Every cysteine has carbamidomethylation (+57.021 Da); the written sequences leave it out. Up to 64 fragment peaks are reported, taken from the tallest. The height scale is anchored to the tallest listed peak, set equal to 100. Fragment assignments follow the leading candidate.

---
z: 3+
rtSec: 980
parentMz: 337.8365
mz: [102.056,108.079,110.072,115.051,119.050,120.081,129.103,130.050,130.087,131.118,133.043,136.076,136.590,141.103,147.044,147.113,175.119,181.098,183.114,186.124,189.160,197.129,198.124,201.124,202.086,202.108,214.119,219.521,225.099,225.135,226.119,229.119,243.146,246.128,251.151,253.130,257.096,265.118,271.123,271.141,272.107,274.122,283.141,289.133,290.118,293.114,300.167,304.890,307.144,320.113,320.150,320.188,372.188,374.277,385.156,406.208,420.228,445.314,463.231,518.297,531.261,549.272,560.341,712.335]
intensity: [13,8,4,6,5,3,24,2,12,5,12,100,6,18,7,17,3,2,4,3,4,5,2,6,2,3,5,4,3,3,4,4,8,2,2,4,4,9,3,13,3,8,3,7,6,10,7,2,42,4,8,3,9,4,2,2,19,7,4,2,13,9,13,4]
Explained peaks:
  147.113 y1
  307.144 y2
  420.228 y3
  549.272 y4
  712.335 y5
  300.167 b2
  463.231 b3
  129.103 y1-H2O
  130.087 y1-NH3
  289.133 y2-H2O
  290.118 y2-NH3
  202.108 y3-NH3(2+)
  531.261 y4-H2O
  283.141 b2-NH3
  246.128 internal IC-CO
  265.118 internal YE-CO
  274.122 internal IC
  293.114 internal YE
  406.208 internal K(gg)Y
  102.056 imm(E)
  133.043 imm(C(cam))
  136.076 imm(Y)
Peptide candidates:
1) GK(gg)YEICK	0.99
Chemical formula: C43H70N12O14S; Theoretical neutral mass: 1010.4855 Da; Mass error: +2.1 ppm; Explained intensity: 61%; Bond coverage: 5 of 6; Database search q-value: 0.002; Precursor neutral mass: 1010.488 Da

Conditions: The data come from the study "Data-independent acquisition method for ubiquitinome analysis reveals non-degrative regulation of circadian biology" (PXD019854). Origin (species): Homo sapiens. Sample details: strain: U2OS; material: cells; treatment: MG132 (proteasome inhibitor); dose: 10 µM; time: 4 h; medium: DMEM with 10% fetal bovine serum; extract: diGly (K-ε-GG) antibody enrichment; fraction: pool P1. Proteins were cut into peptides with trypsin. Acquisition details: instrument Q Exactive, fragmentation HCD.